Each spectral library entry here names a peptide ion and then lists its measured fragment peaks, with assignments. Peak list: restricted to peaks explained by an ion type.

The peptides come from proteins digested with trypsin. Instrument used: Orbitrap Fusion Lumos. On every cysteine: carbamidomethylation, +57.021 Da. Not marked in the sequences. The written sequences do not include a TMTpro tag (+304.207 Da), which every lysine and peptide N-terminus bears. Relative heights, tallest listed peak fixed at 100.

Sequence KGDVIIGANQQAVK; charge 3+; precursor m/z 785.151
305.214 9 cleaved tag
451.320 100 y1
455.286 90 b3++
504.821 55 b4++
550.389 56 y2
561.363 78 b5++
603.411 10 y3-H2O
617.904 70 b6++
621.425 70 y3
646.417 32 b7++
732.456 14 y4-NH3
738.956 33 b9++
749.488 32 y4
779.141 28 precursor-H2O+++
802.986 22 b10++
858.006 7 b11-H2O++
894.018 12 b12-NH3++
902.532 10 b12++
943.551 8 b13-NH3++
991.585 9 y6
1008.640 13 b4
1119.650 26 y8
1121.721 17 b5
1234.802 13 b6
1291.822 9 b7
Estimated probability: 0.99

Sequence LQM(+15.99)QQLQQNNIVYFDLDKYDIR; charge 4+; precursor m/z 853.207
229.092 11 internal NN
257.123 16 internal QQ
276.099 15 internal QM(+15.99)
288.202 95 y2
305.213 15 cleaved tag
342.176 14 internal NNI
418.297 57 b1
499.800 23 y5++
546.356 100 b2
613.855 23 y7++
629.392 12 b3-CH4SO
693.391 56 b3
711.398 11 internal DKY
744.903 14 y9++
757.451 12 b4-CH4SO
821.447 39 b4
826.433 46 y10++
875.967 68 y11++
932.506 20 y12++
949.507 42 b5
989.530 15 y13++
998.592 24 y5
1062.591 28 b6
1102.070 17 y15-NH3++
1110.579 12 y15++
1166.099 16 y16-NH3++
1174.609 11 y16++
1226.706 10 y7
1341.729 11 y8
1488.792 18 y9
1651.858 21 y10
1750.929 13 y11
Estimated probability: 0.99